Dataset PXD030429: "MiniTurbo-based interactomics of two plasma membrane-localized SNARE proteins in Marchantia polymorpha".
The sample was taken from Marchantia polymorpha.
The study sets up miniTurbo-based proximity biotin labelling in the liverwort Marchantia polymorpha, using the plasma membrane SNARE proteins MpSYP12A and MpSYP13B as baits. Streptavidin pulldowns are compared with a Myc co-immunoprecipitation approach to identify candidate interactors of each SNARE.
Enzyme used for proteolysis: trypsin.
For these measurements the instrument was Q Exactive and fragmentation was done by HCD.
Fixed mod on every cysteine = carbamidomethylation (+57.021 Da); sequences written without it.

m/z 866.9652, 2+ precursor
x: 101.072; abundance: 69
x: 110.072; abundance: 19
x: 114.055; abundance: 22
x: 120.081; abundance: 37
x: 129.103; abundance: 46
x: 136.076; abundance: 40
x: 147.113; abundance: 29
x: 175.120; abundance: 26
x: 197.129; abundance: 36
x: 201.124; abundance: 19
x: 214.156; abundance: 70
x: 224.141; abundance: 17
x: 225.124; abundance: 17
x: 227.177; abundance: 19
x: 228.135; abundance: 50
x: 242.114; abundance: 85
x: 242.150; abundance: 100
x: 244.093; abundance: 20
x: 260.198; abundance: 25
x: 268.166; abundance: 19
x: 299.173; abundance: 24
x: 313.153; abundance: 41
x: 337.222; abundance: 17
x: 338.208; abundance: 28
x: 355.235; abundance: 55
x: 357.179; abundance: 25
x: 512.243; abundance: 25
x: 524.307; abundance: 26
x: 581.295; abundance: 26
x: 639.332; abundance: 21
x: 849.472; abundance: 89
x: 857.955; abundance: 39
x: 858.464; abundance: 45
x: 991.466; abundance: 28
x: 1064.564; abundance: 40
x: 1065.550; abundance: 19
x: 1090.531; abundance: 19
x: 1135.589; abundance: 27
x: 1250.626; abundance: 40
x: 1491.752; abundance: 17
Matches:
#1 QLLQDASQPLDTYLK (90%)
Precursor mass error: +6.7 ppm
Explained intensity: 70%
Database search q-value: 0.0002
Precursor neutral mass: 1731.916 Da
Residues the ladder does not order: Q1-L2, S7-Q8, P9-L10, T12-Y13
Peak labels:
x: 101.072; abundance: 69; ann: a1
x: 110.072; abundance: 19; ann: ?
x: 114.055; abundance: 22; ann: ?
x: 120.081; abundance: 37; ann: ?
x: 129.103; abundance: 46; ann: y1-H2O
x: 136.076; abundance: 40; ann: immonium Y
x: 147.113; abundance: 29; ann: y1
x: 175.120; abundance: 26; ann: ?
x: 197.129; abundance: 36; ann: ?
x: 201.124; abundance: 19; ann: ?
x: 214.156; abundance: 70; ann: a2
x: 224.141; abundance: 17; ann: b2-H2O
x: 225.124; abundance: 17; ann: b2-NH3
x: 227.177; abundance: 19; ann: internal LL
x: 228.135; abundance: 50; ann: ?
x: 242.114; abundance: 85; ann: ?
x: 242.150; abundance: 100; ann: b2
x: 244.093; abundance: 20; ann: internal QD
x: 260.198; abundance: 25; ann: y2
x: 268.166; abundance: 19; ann: ?
x: 299.173; abundance: 24; ann: ?
x: 313.153; abundance: 41; ann: internal SQP
x: 337.222; abundance: 17; ann: b3-H2O
x: 338.208; abundance: 28; ann: b3-NH3
x: 355.235; abundance: 55; ann: b3
x: 357.179; abundance: 25; ann: internal LQD
x: 512.243; abundance: 25; ann: ?
x: 524.307; abundance: 26; ann: y4
x: 581.295; abundance: 26; ann: b5-NH3
x: 639.332; abundance: 21; ann: y5
x: 849.472; abundance: 89; ann: y7
x: 857.955; abundance: 39; ann: prec-H2O^2
x: 858.464; abundance: 45; ann: prec-H2O^2 iso1
x: 991.466; abundance: 28; ann: ?
x: 1064.564; abundance: 40; ann: y9
x: 1065.550; abundance: 19; ann: ?
x: 1090.531; abundance: 19; ann: ?
x: 1135.589; abundance: 27; ann: y10
x: 1250.626; abundance: 40; ann: y11
x: 1491.752; abundance: 17; ann: y13